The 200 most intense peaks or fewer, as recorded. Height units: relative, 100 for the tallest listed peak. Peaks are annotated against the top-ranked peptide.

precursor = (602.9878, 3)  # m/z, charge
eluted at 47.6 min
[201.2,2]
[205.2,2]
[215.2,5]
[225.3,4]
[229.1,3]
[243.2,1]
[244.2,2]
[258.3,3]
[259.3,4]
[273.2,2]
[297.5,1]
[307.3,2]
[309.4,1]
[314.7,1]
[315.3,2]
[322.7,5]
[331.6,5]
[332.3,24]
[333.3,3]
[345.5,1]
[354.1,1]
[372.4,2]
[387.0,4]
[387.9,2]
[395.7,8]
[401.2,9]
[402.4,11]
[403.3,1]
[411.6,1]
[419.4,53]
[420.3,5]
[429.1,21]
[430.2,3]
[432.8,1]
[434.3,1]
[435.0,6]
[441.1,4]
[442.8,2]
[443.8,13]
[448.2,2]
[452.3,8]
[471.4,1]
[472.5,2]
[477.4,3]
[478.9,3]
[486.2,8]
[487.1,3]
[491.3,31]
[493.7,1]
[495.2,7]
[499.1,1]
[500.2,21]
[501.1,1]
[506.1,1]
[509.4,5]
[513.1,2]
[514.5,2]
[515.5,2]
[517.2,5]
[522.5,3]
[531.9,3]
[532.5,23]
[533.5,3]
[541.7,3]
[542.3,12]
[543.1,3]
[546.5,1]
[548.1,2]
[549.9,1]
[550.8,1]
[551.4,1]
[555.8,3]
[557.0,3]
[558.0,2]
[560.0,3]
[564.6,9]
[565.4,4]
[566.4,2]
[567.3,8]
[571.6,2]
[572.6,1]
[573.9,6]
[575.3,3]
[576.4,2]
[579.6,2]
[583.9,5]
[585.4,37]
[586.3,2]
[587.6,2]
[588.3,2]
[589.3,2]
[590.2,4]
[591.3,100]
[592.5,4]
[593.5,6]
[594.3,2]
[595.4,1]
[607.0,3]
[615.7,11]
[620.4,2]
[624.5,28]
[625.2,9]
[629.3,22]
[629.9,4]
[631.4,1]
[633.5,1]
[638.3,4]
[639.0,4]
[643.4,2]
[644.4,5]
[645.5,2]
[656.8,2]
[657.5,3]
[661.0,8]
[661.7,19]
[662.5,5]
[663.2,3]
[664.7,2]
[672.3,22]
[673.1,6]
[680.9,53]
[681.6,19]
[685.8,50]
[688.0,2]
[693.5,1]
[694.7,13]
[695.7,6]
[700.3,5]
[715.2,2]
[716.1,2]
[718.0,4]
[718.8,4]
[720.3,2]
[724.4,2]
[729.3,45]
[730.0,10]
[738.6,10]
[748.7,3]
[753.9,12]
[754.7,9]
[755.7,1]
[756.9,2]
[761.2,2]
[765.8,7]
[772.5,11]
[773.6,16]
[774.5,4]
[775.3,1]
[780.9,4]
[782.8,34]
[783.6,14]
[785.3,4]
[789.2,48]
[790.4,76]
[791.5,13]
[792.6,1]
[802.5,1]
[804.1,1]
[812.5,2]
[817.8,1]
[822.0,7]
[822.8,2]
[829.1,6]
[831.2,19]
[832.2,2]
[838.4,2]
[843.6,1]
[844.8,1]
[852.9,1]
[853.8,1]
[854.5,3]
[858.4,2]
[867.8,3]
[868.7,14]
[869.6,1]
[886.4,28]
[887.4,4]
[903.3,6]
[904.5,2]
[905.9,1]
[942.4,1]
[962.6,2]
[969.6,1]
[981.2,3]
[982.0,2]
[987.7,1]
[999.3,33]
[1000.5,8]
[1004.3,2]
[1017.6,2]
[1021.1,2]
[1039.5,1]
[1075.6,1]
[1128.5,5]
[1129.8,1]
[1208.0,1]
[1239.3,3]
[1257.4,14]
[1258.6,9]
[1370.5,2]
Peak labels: {"332.3": "y3+", "419.4": "y4+", "532.5": "y5+", "661.7": "y6+", "790.4": "y7+", "452.3": "y8++", "567.3": "y10++", "624.5": "y11++", "680.9": "y12++", "782.8": "y14++", "1017.6": "b9+", "738.6": "b13++", "831.2": "b15++", "772.5": "y7-H2O+", "773.6": "y7-NH3+", "615.7": "y11-H2O++", "542.3": "b5-H2O+", "657.5": "b6-H2O+", "215.2": "a2+", "402.4": "b7++ or y4-NH3+", "420.3": "y4+ isotope", "533.5": "y5+ isotope", "662.5": "y6+ isotope", "774.5": "y7-NH3+ isotope", "791.5": "y7+ isotope"}
Candidate: ELGFLDKTIEELSGQK (confidence 0.99)
Modifications: none | Calculated monoisotopic mass: 1805.9411 Da | Matched intensity: 31% | Bonds covered: 11 of 15 | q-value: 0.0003 | Species: Acetobacterium wieringae | Neutral mass: 1805.942 Da

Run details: Organisms in this study: Acetobacterium wieringae and Anaerotignum neopropionicum DSM 3847. The digesting enzyme was trypsin. Instrument and fragmentation method: LTQ Orbitrap, CID. Low-resolution MS/MS; allow 0.5 m/z on fragment masses.